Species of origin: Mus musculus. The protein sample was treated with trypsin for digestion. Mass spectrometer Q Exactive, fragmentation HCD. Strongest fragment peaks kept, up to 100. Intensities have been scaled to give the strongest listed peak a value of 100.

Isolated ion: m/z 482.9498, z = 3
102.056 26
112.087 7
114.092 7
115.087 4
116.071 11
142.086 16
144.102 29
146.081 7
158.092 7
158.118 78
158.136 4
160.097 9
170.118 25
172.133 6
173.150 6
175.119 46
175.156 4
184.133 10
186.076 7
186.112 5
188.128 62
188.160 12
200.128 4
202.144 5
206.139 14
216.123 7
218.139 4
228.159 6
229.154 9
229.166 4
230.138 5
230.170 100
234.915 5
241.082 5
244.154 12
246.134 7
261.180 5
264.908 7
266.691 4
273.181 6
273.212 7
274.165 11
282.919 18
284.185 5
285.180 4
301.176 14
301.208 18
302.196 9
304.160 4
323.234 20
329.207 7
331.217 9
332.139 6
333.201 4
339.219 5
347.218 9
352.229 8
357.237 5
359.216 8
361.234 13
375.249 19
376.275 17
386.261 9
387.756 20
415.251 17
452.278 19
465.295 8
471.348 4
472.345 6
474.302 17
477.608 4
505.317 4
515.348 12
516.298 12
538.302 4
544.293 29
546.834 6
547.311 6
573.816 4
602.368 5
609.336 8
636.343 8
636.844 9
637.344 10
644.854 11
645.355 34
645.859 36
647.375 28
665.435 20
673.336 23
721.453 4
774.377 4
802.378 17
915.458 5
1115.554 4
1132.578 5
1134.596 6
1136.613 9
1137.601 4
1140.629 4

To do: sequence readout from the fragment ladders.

The neutral mass calculated from the precursor m/z 482.9498 and charge 3+ is 1445.828 Da.

Beginning at a proton (1.007), read the b ions from the N-terminus:
b1 301.208: +300.201 = A with the terminal +229.16
b2 415.251: +114.043 = N
b3 544.293: +129.042 = E
b4 673.336: +129.043 = E
b5 802.378: +129.042 = E
b6 915.458: +113.080 = L/I
Delta (MH+ - H2O - last b): 513.37 = a gap that may be K(+229.16) + R (this step gives no order)

Together the steps give [+229.1629]-ANEEEL(513.37 Da), with each open stretch written as its mass. L = Leu or Ile.

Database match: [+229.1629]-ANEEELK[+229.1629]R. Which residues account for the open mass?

513.37: K[+229.1629]R, 513.359 by calculation
Its calculated mass is 1445.824 Da, and the precursor gives 1445.828.

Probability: 0.99
Assigned peaks:
mz,ion
102.056,Imm-E
112.087,Imm-R-NH3
158.092,y1-NH3
175.119,y1
230.170,intact tag
266.691,y2²⁺
273.212,a1
301.208,b1
323.234,y3²⁺
387.756,y4²⁺
415.251,b2
452.278,y5²⁺
515.348,y2-NH3
516.298,a3
544.293,b3
573.816,y7²⁺
673.336,b4
802.378,b5
915.458,b6